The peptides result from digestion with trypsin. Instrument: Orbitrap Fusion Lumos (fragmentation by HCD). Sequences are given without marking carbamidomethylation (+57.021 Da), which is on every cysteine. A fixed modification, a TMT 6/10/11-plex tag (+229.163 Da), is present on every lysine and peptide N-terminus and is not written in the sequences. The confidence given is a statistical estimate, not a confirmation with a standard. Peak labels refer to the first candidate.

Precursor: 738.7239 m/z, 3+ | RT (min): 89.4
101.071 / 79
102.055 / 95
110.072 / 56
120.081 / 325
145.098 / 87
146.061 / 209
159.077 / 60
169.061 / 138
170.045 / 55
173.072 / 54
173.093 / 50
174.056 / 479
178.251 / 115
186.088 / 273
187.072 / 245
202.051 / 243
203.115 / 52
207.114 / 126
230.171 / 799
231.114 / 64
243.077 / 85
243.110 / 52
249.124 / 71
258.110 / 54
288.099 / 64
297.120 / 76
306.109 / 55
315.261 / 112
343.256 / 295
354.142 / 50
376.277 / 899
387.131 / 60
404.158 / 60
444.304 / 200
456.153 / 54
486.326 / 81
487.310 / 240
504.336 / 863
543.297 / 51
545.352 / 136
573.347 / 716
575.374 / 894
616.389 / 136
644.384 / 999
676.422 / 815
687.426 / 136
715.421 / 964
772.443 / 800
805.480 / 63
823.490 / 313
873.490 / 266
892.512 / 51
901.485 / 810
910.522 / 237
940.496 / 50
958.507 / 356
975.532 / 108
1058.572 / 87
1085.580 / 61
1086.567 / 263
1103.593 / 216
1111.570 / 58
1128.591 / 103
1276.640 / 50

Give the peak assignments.
376.277: y1 +K | 504.336: y2 +Q | 575.374: y3 +A | 676.422: y4 +T | 823.490: y5 +F | 910.522: y6 +S | 1128.591: y7 +W(+31.99) | 343.256: b1 +L | 444.304: b2 +T | 573.347: b3 +E | 644.384: b4 +A | 715.421: b5 +A | 772.443: b6 +G | 901.485: b7 +E | 958.507: b8 +G | 1086.567: b9 +Q | 486.326: y2-H2O | 487.310: y2-NH3 | 805.480: y5-H2O | 892.512: y6-H2O | 1111.570: y7-NH3 | 940.496: b8-H2O | 315.261: a1 | 545.352: a3 | 616.389: a4 | 687.426: a5 | 873.490: a7 | 1058.572: a9 | 145.098: int. TA-CO | 159.077: int. GE-CO | 169.061: int. GE-H2O | 173.093: int. TA | 186.088: int. GQ | 187.072: int. GE | 231.114: int. FT-H2O | 249.124: int. FT | 258.110: int. AGE | 288.099: int. W(+31.99)S-H2O | 306.109: int. W(+31.99)S | 404.158: int. GQW(+31.99) | 101.071: Q immonium | 102.055: E immonium | 120.081: F immonium | 230.171: intact tag

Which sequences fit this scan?
LTEAAGEGQW(+31.99)SFTAQK - very likely